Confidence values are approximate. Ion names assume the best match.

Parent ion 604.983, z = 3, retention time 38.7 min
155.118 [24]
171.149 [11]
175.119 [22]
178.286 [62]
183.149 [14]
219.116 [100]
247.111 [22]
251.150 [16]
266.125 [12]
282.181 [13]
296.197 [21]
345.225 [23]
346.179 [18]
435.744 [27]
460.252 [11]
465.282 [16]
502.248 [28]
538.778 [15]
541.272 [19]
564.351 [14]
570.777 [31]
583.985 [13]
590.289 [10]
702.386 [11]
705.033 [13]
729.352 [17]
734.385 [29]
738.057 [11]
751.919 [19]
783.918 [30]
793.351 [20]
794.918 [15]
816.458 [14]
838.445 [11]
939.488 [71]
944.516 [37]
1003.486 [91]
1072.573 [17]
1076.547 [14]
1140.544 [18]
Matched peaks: y1 at 175.12; a2 at 219.12; b2 at 247.11; int IH at 251.15; b3-CH4SO at 282.18; y3 at 345.23; b3 at 346.18; y4 at 460.25; int TLIH at 465.28; y9++ at 502.25; y10-CH4SO++ at 538.78; y10++ at 570.78; y13-CH4SO++ at 702.39; y7-CH4SO at 729.35; y13++ at 734.39; y14-CH4SO++ at 751.92; y14++ at 783.92; y7 at 793.35; y9-CH4SO at 939.49; y9 at 1003.49; y10-CH4SO at 1076.55; y10 at 1140.54
Possible identities: {"M[Oxidation]VVTLIHPIAM[Oxidation]DDGLR": "99%"}
Bonds covered: 8 of 15
Precursor neutral mass: 1811.927 Da

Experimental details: Sample species: Escherichia coli. Anti-FLAG pulldown with TEV elution; sulfo-SDA crosslinking (50-1000 µM) with UV stimulation at 365 nm; LysC/trypsin digestion; Superdex peptide SEC fractionation; nanoLC on 50 cm EASY-Spray C18; Orbitrap Fusion Lumos DDA with HCD; xiSEARCH. Sample details: run type: fraction series; strain: K12; material: affinity pull-down eluate from cell lysate; genotype: SPA-tagged nusG; treatment: anti-FLAG pull-down, bait NusG; extract: sulfo-SDA crosslinked tryptic peptides, peptide size exclusion fraction; fraction: SEC fraction 08. The proteins were cleaved with trypsin. Instrument = Orbitrap Fusion Lumos.